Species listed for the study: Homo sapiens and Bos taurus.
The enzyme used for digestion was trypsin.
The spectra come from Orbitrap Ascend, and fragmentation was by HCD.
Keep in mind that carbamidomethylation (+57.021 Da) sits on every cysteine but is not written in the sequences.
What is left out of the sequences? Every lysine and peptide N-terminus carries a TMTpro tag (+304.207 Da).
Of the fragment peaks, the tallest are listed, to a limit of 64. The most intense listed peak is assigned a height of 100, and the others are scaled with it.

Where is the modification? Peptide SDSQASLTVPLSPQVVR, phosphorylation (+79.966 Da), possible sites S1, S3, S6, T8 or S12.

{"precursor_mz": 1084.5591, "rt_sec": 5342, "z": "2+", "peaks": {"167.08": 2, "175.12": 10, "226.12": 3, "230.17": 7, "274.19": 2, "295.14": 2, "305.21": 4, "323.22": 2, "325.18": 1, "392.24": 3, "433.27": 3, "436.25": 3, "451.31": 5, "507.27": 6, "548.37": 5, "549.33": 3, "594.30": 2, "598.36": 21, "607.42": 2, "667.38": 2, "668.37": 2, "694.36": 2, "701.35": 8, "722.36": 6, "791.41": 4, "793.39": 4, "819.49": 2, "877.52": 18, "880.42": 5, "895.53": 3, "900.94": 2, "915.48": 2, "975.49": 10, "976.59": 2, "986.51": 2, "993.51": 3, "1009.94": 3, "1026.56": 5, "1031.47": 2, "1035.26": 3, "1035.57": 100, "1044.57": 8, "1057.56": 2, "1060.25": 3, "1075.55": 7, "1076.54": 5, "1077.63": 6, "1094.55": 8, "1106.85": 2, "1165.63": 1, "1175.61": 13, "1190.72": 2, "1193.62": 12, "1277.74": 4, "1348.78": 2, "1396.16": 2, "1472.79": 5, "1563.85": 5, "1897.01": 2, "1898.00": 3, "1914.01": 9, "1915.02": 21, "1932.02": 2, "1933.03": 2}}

The position is S12, as in SDSQASLTVPLS[+79.9663]PQVVR. b8 at 1094.55 and b9 at 1193.62 will fit S12 but will not fit T8. With the modification on S12 there is a fit to b7 at 993.51, b8 at 1094.55 and b9 at 1193.62; with it on S6 there is not. The site that agrees with b4 at 722.36, b8 at 1094.55 and b9 at 1193.62 is S12 and not S3.

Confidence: 0.99
Identified fragments: 175.12 y1 | 274.19 y2 | 598.36 y5 | 975.49 y8 | 1175.61 y10 | 392.24 b1 | 507.27 b2 | 594.30 b3 | 722.36 b4 | 793.39 b5 | 880.42 b6 | 993.51 b7 | 1094.55 b8 | 1193.62 b9 | 667.38 y6-98 | 877.52 y8-98 | 976.59 y9-98 | 1077.63 y10-98 | 1190.72 y11-98 | 1277.74 y12-98 | 1348.78 y13-98 | 1563.85 y15-98 | 1076.54 b8-18 | 1472.79 b12-98 | 694.36 a4 | 1165.63 a9 | 1035.57 prec-98^2 | 1075.55 prec-18^2 | 226.12 int. PQ | 325.18 int. PQV | 305.21 cleaved tag